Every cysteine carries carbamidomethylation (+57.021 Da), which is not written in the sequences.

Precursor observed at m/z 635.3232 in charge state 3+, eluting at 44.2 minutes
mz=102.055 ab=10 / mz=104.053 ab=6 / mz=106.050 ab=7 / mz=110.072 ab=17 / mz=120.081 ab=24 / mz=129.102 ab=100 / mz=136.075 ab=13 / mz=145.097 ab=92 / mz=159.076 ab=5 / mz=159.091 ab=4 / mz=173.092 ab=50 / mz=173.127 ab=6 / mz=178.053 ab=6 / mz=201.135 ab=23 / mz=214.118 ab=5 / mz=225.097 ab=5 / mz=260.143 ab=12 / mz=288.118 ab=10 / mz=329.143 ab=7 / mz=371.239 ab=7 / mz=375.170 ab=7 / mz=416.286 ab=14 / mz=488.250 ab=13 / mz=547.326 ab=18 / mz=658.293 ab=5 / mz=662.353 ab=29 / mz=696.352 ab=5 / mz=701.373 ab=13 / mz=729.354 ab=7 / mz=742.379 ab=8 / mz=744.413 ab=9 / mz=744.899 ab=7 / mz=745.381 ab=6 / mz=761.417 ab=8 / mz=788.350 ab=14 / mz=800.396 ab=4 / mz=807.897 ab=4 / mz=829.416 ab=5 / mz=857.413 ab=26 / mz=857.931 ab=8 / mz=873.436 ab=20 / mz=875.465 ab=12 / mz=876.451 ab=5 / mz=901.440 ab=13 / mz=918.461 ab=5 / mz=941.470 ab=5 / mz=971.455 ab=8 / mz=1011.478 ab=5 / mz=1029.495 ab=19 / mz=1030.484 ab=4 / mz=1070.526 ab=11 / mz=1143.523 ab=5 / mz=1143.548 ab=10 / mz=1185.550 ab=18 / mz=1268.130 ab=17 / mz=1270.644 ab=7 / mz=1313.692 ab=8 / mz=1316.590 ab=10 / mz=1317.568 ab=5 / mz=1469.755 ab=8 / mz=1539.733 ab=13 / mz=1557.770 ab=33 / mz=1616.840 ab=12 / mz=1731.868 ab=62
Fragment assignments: immonium E at 102.055 | immonium M at 104.053 | a2 at 145.097 | b2 at 173.092 | internal NV at 214.118 | internal MK at 260.143 | b3 at 288.118 | b6-17(2+) at 329.143 | internal DMK at 375.170 | y4 at 416.286 | internal DMKI at 488.250 | y5 at 547.326 | y6 at 662.353 | y7 at 761.417 | b7 at 788.350 | y15-17(2+) at 857.931 | a8 at 873.436 | y8 at 875.465 | b8 at 901.440 | b9-18 at 1011.478 | b9 at 1029.495 | y14 at 1616.840 | y15 at 1731.868
Top hit: TADETRNLQNVDMKIGV, 99%
Calculated monoisotopic mass: 1902.9469 Da
Error: +0.4 ppm
Matched intensity: 48%
Bond coverage: 9 of 16
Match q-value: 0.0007
Protein's organism: Homo sapiens

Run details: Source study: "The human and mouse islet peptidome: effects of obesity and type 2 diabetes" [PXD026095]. Species listed for the study: Homo sapiens and Mus musculus. Data were acquired on peptides that had not been treated with a protease. The mass spectrometer was Q Exactive.